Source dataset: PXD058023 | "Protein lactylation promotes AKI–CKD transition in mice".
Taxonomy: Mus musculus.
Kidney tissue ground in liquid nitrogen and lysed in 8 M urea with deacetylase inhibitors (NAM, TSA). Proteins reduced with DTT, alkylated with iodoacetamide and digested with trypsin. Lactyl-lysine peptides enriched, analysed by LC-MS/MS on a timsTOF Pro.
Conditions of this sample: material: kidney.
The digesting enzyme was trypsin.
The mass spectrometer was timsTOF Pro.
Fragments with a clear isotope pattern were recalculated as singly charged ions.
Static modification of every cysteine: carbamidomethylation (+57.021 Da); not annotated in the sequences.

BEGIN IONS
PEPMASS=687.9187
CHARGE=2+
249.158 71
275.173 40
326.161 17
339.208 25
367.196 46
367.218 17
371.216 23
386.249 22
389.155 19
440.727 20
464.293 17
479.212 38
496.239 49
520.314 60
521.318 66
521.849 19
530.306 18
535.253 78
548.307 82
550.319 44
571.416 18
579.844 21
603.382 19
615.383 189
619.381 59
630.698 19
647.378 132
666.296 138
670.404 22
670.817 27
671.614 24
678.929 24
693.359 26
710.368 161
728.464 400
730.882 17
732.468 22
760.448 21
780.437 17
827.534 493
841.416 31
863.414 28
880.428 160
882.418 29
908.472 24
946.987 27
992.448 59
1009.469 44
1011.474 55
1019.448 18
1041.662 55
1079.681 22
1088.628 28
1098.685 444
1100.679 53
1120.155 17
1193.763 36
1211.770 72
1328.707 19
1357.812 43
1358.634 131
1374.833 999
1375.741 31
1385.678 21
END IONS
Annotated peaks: 249.16 a2, 520.31 a4, 548.31 b4, 615.38 y5, 619.38 a5, 647.38 b5, 728.46 y6, 827.53 y7, 1041.66 y8, 1098.69 y9, 1193.76 y10-H2O, 1211.77 y10, 1374.83 prec
Top hit: YLGK(+86.04)VLDLVLR
Reliability: probable, 90%
Modifications: hydroxyisobutyrylation on K4 | Chemical formula: C65H111N15O17 | Theoretical neutral mass: 1373.8282 Da | Mass error: -3.9 ppm | Explained intensity: 61% | Cleavages seen: 6 of 10 | Organism: Mus musculus | Stretches of unproven order: D7-R11